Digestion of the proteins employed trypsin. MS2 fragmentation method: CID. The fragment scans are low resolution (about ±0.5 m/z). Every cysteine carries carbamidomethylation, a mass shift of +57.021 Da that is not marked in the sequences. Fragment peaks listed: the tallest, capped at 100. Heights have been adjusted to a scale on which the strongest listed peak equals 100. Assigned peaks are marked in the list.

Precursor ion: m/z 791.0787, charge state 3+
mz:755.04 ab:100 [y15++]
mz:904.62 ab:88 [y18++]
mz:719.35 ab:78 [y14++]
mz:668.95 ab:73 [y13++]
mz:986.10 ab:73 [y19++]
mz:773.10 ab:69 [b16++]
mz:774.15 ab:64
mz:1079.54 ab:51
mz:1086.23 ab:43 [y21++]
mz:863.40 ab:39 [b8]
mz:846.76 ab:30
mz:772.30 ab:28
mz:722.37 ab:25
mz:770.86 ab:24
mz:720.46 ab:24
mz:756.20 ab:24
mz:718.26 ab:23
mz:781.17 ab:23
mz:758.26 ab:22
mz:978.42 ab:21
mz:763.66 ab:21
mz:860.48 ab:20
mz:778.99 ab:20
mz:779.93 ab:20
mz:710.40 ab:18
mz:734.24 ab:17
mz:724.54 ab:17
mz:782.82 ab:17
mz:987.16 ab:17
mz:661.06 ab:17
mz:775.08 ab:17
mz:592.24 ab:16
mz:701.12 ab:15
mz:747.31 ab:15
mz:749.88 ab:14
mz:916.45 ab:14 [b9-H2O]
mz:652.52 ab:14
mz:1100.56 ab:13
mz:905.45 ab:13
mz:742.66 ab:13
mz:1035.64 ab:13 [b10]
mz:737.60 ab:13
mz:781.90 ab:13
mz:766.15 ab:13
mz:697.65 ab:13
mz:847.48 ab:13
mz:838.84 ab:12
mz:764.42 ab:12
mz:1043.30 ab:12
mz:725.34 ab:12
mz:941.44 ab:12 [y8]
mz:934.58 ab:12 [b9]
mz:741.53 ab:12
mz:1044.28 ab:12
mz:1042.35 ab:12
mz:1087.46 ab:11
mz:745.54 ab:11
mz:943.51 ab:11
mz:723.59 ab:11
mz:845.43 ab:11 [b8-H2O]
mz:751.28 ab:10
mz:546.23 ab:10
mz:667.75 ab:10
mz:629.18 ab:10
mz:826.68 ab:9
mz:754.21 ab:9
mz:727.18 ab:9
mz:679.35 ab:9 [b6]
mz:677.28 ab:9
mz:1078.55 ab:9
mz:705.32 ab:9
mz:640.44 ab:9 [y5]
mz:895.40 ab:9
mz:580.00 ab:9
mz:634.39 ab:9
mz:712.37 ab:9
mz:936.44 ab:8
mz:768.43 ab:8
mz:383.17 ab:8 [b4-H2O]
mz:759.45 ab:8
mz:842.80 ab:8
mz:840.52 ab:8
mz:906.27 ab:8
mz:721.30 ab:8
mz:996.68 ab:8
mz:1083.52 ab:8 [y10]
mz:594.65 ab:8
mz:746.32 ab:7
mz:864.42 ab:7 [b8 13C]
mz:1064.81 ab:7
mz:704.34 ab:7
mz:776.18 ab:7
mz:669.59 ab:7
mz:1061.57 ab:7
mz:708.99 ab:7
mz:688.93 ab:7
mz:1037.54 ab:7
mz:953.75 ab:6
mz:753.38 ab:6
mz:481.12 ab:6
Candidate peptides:
#1 SLSLYDIAATPGVAADVSHINTR, 99%
Modifications: none
Precursor error: -1.5 ppm
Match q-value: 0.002
Peptide ends: one end was not made by the enzyme